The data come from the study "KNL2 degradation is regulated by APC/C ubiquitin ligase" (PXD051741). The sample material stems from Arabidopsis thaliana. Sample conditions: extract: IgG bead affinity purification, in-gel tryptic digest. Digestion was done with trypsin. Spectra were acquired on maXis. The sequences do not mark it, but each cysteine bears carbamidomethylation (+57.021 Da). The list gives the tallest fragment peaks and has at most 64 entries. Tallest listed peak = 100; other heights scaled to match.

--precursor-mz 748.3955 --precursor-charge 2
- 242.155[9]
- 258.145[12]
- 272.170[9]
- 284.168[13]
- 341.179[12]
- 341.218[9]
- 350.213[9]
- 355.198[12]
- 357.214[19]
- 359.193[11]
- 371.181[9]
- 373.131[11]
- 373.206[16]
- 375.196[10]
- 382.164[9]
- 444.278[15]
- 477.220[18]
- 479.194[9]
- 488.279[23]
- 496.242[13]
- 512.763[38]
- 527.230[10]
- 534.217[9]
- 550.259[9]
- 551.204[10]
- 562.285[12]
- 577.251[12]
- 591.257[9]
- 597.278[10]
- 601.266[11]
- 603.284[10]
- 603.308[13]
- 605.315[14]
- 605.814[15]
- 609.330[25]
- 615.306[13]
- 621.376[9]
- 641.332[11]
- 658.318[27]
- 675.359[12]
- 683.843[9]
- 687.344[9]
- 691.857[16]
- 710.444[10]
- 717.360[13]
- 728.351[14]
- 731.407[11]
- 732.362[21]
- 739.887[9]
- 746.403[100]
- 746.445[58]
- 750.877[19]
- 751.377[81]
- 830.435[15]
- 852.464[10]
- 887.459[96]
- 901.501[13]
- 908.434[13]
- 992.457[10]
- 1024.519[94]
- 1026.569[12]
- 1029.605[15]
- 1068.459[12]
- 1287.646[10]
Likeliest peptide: ITASVHGLNDIAER
ID confidence: confident
PTMs: none; Elemental formula: C63H106N20O22; Intensity explained: 37%; Cleavages seen: 11 of 13; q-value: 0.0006; Precursor neutral mass: 1494.776 Da; Order taken from the database: A12-R14
Explained peaks: internal ASV (258.15), b4-H2O (355.20), internal TASV (359.19), b4 (373.21), y3 (375.20), y4 (488.28), b10-NH3++ (496.24), y9++ (512.76), y5 (603.31), y11++ (605.81), b6 (609.33), y12++ (641.33), y13++ (691.86), y6 (717.36), prec-NH3++ (739.89), y7 (830.44), y8 (887.46), y9 (1024.52)